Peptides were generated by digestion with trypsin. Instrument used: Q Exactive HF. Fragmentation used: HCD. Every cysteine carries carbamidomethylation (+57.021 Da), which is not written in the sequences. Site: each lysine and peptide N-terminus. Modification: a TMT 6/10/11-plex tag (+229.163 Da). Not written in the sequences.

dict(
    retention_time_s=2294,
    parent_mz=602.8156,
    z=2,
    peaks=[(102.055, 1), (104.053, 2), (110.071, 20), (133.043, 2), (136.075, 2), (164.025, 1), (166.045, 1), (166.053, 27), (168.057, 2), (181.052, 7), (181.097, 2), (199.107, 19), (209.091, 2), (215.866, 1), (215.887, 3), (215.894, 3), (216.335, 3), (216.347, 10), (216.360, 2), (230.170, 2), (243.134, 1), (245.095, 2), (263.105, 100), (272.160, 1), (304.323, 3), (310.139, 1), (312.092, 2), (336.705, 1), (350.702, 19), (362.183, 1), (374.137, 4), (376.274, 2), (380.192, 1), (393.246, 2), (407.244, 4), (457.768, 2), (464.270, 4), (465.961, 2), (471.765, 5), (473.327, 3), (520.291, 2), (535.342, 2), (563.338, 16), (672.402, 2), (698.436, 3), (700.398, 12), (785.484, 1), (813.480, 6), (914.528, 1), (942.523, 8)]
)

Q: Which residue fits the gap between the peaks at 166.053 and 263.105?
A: The gap amounts to 97.052; the matching residue is proline (P) at residue mass 97.053.

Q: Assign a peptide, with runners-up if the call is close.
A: SFVHLEPM[Oxidation] (secure)

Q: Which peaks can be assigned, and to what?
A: imm(E) (102.06), imm(M) (104.05), imm(H) (110.07), y1 (166.05), y2-CH4SO (199.11), tag ion (230.17), internal LE (243.13), y2-H2O (245.10), y2 (263.11), b4^2+ (350.70), internal HLE-H2O (362.18), y3-H2O (374.14), internal HLE (380.19), b5^2+ (407.24), b2 (464.27), b6^2+ (471.77), b7^2+ (520.29), a3 (535.34), b3 (563.34), a4 (672.40), b4 (700.40), a5 (785.48), b5 (813.48), a6 (914.53), b6 (942.52)